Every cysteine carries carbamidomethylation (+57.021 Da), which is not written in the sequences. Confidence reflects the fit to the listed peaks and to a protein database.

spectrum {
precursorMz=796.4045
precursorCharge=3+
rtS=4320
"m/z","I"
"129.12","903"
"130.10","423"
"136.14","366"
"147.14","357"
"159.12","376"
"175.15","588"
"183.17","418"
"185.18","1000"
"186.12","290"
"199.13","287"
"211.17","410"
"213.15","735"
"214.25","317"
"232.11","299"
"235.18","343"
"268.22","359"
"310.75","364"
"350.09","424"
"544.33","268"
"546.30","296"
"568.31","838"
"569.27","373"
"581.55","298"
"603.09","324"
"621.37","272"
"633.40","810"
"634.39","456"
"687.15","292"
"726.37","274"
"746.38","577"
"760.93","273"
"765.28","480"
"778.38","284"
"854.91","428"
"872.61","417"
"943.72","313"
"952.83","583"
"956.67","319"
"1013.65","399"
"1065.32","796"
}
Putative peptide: IVVGDPHDPDTDLGPLISYAHR
Confidence: near certain
Modifications: none
Calculated mass: 2386.1917 Da
Error: -0.0 ppm
Explained intensity: 42%
Backbone bonds with an ion: 12 of 21
Fragment ions:
175.15 y_1
546.30 y_4
633.40 y_5
746.38 y_6
956.67 y_8
1013.65 y_9
621.37 y_11²⁺
778.38 y_14²⁺
603.09 y_16³⁺
952.83 y_17²⁺
213.15 b_2
581.55 b_6
765.28 b_15²⁺
185.18 a_2
136.14 Imm-Y

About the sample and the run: The sample was prepared from Mycolicibacterium smegmatis. Recorded for this sample: material: whole cells; medium: Middlebrook 7H9; time: mid-exponential phase (OD600 0.8); genotype: wild type. Digested with trypsin. Acquired on Orbitrap Fusion. Expect fragment mass errors of up to 0.5 m/z.